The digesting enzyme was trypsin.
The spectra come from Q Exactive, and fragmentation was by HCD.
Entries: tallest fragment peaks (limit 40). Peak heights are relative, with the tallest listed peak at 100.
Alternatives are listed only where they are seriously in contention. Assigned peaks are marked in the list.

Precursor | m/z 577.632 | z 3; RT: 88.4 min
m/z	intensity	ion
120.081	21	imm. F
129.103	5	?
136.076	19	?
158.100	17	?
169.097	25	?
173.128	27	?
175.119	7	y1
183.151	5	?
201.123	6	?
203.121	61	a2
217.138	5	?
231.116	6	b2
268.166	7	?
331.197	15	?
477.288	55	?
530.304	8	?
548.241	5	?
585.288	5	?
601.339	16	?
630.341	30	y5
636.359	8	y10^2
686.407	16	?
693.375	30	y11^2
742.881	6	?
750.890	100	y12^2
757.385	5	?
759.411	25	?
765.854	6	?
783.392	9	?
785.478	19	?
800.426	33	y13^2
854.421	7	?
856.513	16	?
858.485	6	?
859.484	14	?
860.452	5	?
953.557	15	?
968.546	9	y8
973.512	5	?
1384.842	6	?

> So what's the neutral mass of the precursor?
By the relation M = (m/z − 1.00728) × 3, M is 1729.874 Da.

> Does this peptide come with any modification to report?
The answer is no.

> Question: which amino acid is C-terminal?
R, arginine.

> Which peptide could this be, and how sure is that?
MVDNFRPLQPLMNR
Estimated confidence: 99%

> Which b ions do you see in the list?
b2.

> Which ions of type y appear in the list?
y1, y5, y8, y10, y11, y12 and y13.

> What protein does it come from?
Carbonic anhydrase 5B, mitochondrial (Ca5b, Q9QZA0), residues 277 to 290.

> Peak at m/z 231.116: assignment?
The ion at m/z 231.116 is b2, corresponding to the first 2 residues (MV), charge 1+.